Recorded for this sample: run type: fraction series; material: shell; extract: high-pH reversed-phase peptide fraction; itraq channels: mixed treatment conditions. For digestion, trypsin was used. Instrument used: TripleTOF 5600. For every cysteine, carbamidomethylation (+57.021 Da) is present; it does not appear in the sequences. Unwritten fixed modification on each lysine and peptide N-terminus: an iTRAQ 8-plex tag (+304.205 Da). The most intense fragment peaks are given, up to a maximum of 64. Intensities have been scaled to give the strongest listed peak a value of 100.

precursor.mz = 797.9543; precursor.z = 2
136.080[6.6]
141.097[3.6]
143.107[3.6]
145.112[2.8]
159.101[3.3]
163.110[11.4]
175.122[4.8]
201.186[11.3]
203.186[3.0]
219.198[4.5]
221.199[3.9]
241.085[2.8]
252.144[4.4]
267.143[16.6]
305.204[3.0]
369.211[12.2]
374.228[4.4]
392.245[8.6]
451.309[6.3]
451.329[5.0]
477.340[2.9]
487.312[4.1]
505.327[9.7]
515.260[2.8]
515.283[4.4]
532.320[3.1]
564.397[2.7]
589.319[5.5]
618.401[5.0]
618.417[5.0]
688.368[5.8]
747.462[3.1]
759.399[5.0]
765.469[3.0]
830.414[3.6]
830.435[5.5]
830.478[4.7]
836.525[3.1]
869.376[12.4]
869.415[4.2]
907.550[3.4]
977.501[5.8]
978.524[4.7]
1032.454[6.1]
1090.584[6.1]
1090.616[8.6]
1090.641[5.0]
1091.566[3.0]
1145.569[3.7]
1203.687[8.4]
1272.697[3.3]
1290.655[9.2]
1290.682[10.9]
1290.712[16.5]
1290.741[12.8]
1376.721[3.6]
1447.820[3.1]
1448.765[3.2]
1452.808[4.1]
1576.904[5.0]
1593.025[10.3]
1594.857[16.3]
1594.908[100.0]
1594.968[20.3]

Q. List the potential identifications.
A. SILFAAVGTAGQR (high)

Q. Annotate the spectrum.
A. precursor (1594.908); b2 (505.327); b1 (392.245); y11 (1090.616); y12 (1203.687); y7 (688.368); y10 (977.501); y9 (830.435); y8 (759.399); b3 (618.417); y1 (175.122); b2-H2O (487.312); b6 (907.550); b4-H2O (747.462); b5 (836.525); b4 (765.469); a2 (477.340); y5-NH3 (515.260)

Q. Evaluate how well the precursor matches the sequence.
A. Theoretical m/z 797.9645; mass error -12.8 ppm.

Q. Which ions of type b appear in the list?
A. b1, b2, b3, b4, b5 and b6.

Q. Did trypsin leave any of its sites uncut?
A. No, none.

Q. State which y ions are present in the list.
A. y1, y7, y8, y9, y10, y11 and y12.